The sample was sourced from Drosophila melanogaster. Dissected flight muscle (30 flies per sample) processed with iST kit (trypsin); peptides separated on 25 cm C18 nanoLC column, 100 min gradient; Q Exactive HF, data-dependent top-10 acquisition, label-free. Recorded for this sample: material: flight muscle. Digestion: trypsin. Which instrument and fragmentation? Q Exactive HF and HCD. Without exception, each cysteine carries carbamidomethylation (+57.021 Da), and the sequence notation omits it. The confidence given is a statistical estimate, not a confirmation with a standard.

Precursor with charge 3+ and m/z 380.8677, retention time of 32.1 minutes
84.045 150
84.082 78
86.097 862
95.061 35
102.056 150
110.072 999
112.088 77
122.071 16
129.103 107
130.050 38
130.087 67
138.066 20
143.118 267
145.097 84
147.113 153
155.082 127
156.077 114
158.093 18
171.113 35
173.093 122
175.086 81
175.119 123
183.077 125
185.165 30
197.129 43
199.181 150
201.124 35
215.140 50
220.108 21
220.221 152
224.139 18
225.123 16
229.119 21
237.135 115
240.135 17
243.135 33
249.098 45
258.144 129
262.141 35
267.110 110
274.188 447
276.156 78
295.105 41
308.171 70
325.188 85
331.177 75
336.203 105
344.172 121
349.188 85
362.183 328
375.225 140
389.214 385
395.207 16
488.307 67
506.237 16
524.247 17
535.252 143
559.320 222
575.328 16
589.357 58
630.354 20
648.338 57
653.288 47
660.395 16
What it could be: {"VHASEELVEK": "firm"}
Precursor error: -0.9 ppm | Intensity explained: 43% | Backbone bonds with an ion: 8 of 9 | Source protein: General odorant-binding protein 99b (Obp99b, Q9VAI6) | Stretches of unproven order: V1-H2
Ions assigned: 147.113 = y_1+, 276.156 = y_2+, 375.225 = y_3+, 488.307 = y_4+, 237.135 = b_2+, 308.171 = b_3+, 395.207 = b_4+, 524.247 = b_5+, 653.288 = b_6+, 129.103 = y_1-H2O+, 130.087 = y_1-NH3+, 258.144 = y_2-H2O+, 506.237 = b_5-H2O+, 84.045 = imm. E-H2O, 84.082 = imm. K-NH3, 86.097 = imm. L/I, 102.056 = imm. E, 110.072 = imm. H